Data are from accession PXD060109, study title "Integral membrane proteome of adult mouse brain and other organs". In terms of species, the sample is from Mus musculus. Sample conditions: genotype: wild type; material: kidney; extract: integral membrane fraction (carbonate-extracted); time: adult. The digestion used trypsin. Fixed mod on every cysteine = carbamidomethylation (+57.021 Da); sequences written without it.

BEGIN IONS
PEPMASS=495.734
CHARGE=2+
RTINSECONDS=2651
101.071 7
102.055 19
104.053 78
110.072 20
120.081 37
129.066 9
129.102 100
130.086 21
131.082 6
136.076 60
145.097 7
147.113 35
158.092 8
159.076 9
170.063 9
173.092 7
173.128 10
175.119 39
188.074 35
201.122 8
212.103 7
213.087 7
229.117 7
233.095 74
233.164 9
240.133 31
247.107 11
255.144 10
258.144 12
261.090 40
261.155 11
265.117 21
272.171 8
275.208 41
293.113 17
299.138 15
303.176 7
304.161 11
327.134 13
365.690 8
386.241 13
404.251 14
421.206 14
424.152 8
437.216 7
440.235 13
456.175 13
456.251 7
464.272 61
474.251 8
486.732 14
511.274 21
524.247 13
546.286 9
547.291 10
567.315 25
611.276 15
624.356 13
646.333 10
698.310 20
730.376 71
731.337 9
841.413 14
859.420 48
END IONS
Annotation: y1-H2O (129.102); imm. M (104.053); a2 (233.095); y5 (730.376); imm. Y (136.076); y6 (859.420); y2 (275.208); b2 (261.090); y1 (147.113); internal EK-H2O (240.133); y4 (567.315); y1-NH3 (130.086); internal EY-CO (265.117); imm. E (102.055); internal EY (293.113); internal YY-CO (299.138); y3 (404.251); y6-H2O (841.413); p-H2O++ (486.732); y6-H2O++ (421.206); internal YY (327.134); internal EYY (456.175); y3-H2O (386.241); internal EK (258.144); b3 (424.152); y5++ (365.690)
Sequences that fit:
#1 MEYYEKK [0.99]
Theoretical neutral mass: 989.4528 Da
Share of listed intensity explained: 61%
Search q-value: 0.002
Source protein: V-type proton ATPase subunit E 1 (Atp6v1e1, P50518)
Protein positions: 54-60
Species: Mus musculus
Specificity: one end was not made by the enzyme
Order not fixed by the main ion series: none